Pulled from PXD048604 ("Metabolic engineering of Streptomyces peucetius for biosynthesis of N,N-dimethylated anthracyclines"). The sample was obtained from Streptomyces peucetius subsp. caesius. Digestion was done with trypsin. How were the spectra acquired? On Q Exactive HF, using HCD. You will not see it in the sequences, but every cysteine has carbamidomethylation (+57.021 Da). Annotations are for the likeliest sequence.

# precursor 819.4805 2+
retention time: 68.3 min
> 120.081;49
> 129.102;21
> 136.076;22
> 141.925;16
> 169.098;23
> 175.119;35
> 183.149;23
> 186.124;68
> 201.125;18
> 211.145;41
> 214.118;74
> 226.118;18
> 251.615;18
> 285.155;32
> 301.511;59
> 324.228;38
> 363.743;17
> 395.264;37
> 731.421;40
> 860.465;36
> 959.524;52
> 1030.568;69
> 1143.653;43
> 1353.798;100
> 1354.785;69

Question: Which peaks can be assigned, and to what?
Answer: 175.119 (y1) | 731.421 (y7) | 860.465 (y8) | 959.524 (y9) | 1030.568 (y10) | 1143.653 (y11) | 1353.798 (y13) | 214.118 (b2) | 285.155 (b3) | 186.124 (a2) | 169.098 (int. AP) | 183.149 (int. PL-CO) | 211.145 (int. PL) | 324.228 (int. PLL) | 395.264 (int. APLL)

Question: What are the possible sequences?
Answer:
1. NVAPLLAVEAMAVALR (very likely)

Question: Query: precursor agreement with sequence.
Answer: With a calculated m/z of 819.4740, the error comes to +7.9 ppm.

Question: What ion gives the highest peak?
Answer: The peak at m/z 1353.798 comes from y13, that is, the last 13 residues (PLLAVEAMAVALR), charge 1+.

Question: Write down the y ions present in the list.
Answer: y1, y7, y8, y9, y10, y11 and y13.